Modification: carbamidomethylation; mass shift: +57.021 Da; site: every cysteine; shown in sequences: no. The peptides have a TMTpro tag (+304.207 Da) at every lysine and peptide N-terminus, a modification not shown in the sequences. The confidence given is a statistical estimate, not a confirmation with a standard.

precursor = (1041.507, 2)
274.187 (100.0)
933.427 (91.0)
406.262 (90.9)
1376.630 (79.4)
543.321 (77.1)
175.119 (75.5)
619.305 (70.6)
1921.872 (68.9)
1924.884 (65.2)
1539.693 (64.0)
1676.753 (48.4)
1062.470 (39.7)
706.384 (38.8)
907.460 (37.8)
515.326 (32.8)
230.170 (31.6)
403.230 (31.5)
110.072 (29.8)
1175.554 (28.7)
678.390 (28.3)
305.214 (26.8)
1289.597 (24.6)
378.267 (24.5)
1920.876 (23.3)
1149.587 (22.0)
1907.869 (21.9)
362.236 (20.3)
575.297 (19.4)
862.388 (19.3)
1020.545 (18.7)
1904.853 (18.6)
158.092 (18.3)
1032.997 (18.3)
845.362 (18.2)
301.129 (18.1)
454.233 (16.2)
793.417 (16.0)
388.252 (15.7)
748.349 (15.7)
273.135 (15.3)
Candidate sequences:
#1 THYSNIEANESEEVR: 99%
Modified residues: only the fixed ones
Formula: C81[13C]7H137N23[15N]2O33
Theoretical neutral mass: 2080.9986 Da
Intensity explained: 81%
Bonds covered: 13 of 14
Protein's organism: Homo sapiens
Residues the ladder does not order: S11-E12
Identified fragments:
110.07: immonium H
158.09: y1-NH3
175.12: y1
273.14: int. HY-CO
274.19: y2
301.13: int. HY
305.21: intact tag
378.27: a1
403.23: y3
406.26: b1
515.33: a2
543.32: b2
575.30: b7 2+
619.31: y5
678.39: a3
706.38: b3
748.35: y6
793.42: b4
845.36: y7-NH3
862.39: y7
907.46: b5
933.43: y8
1020.55: b6
1033.00: precursor-NH3 2+
1062.47: y9
1149.59: b7
1175.55: y10
1289.60: y11
1376.63: y12
1539.69: y13
1676.75: y14

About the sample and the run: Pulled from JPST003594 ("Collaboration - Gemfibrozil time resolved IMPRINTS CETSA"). Derived from Homo sapiens. Sample details: strain: PC3; fraction: 18. The enzyme used for digestion was trypsin. The fragmentation method was HCD, and the measurements were made on Q Exactive.